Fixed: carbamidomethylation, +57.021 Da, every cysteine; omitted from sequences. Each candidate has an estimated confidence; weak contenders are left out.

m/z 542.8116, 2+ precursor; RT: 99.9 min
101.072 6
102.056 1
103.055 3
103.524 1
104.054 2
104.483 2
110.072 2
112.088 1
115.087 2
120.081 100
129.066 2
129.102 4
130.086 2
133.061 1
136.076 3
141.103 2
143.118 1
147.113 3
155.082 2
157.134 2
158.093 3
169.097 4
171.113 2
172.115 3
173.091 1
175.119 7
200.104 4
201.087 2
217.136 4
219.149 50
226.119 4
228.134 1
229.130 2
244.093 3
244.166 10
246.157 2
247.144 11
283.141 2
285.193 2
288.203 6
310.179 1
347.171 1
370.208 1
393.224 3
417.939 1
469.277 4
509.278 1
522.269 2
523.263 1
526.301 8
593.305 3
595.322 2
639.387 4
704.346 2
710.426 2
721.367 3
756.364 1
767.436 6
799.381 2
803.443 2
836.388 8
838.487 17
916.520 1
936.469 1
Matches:
1. FVAGALGPQPK | 99%
Calculated monoisotopic mass: 1083.6077 Da; Precursor error: +0.9 ppm; Share of listed intensity explained: 72%; Backbone bonds with an ion: 8 of 10; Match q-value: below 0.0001; Source protein: Methionine synthase (metH, A0ABR4RHF8); Protein positions: 137-147; Protein's organism: Bordetella bronchiseptica; Precursor neutral mass: 1083.609 Da
Peak annotations:
- 101.072: imm. Q
- 120.081: imm. F
- 129.066: AG internal
- 129.102: y1-H2O
- 130.086: y1-NH3
- 143.118: VA-CO internal
- 147.113: y1
- 155.082: GP internal
- 171.113: VA internal
- 200.104: AGA internal
- 219.149: a2
- 226.119: PQ internal
- 228.134: VAG internal
- 229.130: b2-H2O
- 244.166: y2
- 247.144: b2
- 283.141: GPQ internal
- 469.277: y4
- 509.278: y5-NH3
- 526.301: y5
- 639.387: y6
- 710.426: y7
- 767.436: y8
- 838.487: y9
Probably mixed in: FVDQAEFAR (2+), giving y1 175.119, y2 246.157, y3 393.224, y4 522.269, y5 593.305, y6 721.367, y7 836.388

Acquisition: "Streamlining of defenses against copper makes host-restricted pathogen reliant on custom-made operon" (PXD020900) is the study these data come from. Organism: Bordetella bronchiseptica. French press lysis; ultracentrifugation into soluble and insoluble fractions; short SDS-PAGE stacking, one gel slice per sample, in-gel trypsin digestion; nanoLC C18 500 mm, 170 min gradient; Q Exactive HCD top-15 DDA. Sample conditions: material: cells; medium: Stainer-Scholte medium. The protein sample was treated with trypsin for digestion. The mass spectrometer was Q Exactive.